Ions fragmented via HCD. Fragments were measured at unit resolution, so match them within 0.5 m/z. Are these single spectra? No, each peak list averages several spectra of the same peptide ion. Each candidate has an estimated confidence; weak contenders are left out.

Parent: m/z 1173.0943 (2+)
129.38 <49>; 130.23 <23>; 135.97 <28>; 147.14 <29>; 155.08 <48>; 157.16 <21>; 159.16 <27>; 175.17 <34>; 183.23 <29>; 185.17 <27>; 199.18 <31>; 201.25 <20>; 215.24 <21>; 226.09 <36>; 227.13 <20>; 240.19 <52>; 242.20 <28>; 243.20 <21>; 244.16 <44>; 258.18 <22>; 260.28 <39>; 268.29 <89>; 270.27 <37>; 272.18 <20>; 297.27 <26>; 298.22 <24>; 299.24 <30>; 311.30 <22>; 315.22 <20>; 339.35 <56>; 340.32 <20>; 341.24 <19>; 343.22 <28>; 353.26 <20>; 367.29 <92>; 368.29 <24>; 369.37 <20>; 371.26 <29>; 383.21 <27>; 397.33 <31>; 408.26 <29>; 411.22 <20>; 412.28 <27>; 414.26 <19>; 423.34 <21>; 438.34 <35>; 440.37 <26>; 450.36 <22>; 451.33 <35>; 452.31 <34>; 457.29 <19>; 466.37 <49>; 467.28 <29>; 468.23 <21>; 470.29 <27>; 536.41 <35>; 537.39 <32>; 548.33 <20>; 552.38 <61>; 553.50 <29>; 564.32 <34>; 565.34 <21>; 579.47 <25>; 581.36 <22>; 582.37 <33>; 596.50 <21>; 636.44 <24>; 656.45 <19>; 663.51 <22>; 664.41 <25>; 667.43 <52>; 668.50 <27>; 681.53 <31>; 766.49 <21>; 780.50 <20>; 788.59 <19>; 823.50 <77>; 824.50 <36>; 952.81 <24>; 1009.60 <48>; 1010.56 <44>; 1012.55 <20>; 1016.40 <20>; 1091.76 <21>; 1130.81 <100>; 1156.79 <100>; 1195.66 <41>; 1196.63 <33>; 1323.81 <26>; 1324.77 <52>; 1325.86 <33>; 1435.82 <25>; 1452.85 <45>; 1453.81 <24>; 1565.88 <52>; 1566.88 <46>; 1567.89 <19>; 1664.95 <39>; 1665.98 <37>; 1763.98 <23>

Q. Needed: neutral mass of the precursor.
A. The value is 2344.174 Da, the product of (m/z − 1.00728) and 2.

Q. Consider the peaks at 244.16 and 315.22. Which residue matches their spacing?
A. The residue matching the gap of 71.06 is alanine (A), residue mass 71.04.

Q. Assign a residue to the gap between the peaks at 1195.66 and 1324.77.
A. That is a gap of 129.11, so it matches glutamate (E) (residue mass 129.04).

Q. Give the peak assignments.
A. y1 (147.14) | y2 (260.28) | y4 (552.38) | y5 (667.43) | y6 (766.49) | y7 (823.50) | y8 (1009.60) | y9 (1195.66) | y10 (1324.77) | y11 (1452.85) | y12 (1565.88) | y13 (1664.95) | y14 (1763.98) | y17++ (1016.40) | b2 (244.16) | b3 (315.22) | b4 (412.28) | b6 (582.37) | b7 (681.53) | b8 (780.50) | y2-H2O (242.20) | y3-H2O (371.26) | b2-H2O (226.09) | b3-H2O (297.27) | b5-H2O (451.33) | b6-H2O (564.32) | b7-H2O (663.51) | b7-NH3 (664.41) | immonium W (159.16) | y4 iso1 (553.50) | y5 iso1 (668.50) | y7 iso1 (824.50) | y9 iso1 (1196.63) | y10 iso1 (1325.86) | y11 iso1 (1453.81) | y12 iso1 (1566.88) | y13 iso1 (1665.98)

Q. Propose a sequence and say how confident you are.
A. ENAPGIVVLQEWWGVDYEIK
Posterior probability: 99%

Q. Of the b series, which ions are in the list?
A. b2, b3, b4, b6, b7 and b8.

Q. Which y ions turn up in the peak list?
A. y1, y2, y4, y5, y6, y7, y8, y9, y10, y11, y12, y13, y14 and y17.

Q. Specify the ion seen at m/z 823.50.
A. The peak at m/z 823.50 belongs to y7, i.e. the last 7 residues (GVDYEIK), charge 1+.